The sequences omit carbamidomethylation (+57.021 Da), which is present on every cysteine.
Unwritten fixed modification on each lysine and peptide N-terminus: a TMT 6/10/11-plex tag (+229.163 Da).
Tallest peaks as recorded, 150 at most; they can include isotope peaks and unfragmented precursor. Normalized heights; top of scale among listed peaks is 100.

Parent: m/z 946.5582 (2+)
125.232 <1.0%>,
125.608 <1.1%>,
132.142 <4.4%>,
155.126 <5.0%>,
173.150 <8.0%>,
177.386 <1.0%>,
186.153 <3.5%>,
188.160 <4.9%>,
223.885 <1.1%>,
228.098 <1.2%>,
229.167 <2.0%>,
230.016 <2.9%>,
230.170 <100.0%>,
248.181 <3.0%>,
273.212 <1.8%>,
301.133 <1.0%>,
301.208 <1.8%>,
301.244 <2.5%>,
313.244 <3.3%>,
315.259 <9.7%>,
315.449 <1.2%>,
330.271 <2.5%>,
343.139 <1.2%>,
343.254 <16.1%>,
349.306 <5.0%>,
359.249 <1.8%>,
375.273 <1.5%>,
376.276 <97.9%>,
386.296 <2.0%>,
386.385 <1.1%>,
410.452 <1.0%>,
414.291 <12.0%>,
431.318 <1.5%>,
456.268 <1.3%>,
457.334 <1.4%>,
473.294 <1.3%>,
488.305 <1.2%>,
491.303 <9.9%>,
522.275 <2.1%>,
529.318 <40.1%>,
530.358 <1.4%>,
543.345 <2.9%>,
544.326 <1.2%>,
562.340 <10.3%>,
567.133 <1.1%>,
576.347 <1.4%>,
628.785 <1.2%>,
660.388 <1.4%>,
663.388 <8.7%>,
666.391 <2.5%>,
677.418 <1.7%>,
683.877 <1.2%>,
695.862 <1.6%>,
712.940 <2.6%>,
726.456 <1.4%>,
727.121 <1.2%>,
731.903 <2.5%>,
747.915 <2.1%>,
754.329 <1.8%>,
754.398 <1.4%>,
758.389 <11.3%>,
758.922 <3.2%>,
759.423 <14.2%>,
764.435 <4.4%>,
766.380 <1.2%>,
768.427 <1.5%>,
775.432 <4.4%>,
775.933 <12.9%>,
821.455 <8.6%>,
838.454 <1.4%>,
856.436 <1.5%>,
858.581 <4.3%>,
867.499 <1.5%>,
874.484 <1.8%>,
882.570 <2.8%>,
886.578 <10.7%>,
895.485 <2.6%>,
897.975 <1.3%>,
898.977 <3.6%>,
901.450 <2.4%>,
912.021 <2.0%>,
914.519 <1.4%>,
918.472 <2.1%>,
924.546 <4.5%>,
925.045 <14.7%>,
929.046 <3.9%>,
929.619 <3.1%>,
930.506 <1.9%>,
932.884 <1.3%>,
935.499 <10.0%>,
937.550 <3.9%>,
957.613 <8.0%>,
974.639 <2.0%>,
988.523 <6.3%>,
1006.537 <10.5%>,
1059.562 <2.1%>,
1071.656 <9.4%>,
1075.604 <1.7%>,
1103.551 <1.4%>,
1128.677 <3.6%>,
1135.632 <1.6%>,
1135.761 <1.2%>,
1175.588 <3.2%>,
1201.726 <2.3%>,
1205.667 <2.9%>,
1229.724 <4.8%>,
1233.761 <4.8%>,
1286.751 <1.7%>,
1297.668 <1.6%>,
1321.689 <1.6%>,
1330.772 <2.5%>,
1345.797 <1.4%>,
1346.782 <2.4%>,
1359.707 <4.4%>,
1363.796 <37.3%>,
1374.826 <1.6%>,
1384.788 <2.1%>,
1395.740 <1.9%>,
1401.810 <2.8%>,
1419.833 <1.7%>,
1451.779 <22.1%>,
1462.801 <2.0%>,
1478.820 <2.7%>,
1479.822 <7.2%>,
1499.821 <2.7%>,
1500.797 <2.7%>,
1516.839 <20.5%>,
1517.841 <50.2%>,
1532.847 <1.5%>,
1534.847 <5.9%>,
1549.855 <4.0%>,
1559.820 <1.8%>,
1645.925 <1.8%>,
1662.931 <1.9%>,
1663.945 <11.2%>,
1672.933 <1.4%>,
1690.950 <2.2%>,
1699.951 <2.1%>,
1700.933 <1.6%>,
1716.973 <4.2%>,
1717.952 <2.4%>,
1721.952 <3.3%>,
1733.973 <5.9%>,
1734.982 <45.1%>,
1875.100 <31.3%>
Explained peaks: 376.276 y1, 491.303 y2, 562.340 y3, 663.388 y4, 764.435 y5, 821.455 y6, 935.499 y7, 1006.537 y8, 1363.796 y9, 529.318 b3, 886.578 b4, 957.613 b5, 1071.656 b6, 1128.677 b7, 1229.724 b8, 1330.772 b9, 1401.810 b10, 1516.839 b11, 758.922 b11++, 359.249 y1-NH3, 473.294 y2-H2O, 544.326 y3-H2O, 918.472 y7-NH3, 988.523 y8-H2O, 1384.788 b10-NH3, 1499.821 b11-NH3, 858.581 a4, 929.619 a5, 1201.726 a8, 937.550 p-H2O++, 543.345 int KAN, 230.170 whole tag
Peptide: DIAKANGTTADK 50%; IDAKANGTTADK 50%
These differ by one swap of neighbours.
Observed mass: 1891.102 Da

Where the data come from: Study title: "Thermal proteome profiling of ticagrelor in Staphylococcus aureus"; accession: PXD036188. Species sampled: Staphylococcus aureus. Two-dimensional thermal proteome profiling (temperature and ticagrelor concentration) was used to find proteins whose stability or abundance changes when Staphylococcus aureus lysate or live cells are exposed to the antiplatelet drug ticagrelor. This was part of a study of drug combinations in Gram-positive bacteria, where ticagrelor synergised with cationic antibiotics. Conditions of this sample: tmt mix: ticagrelor doses and temperatures (2D thermal proteome profiling). Proteolysis: trypsin. Spectra from Q Exactive.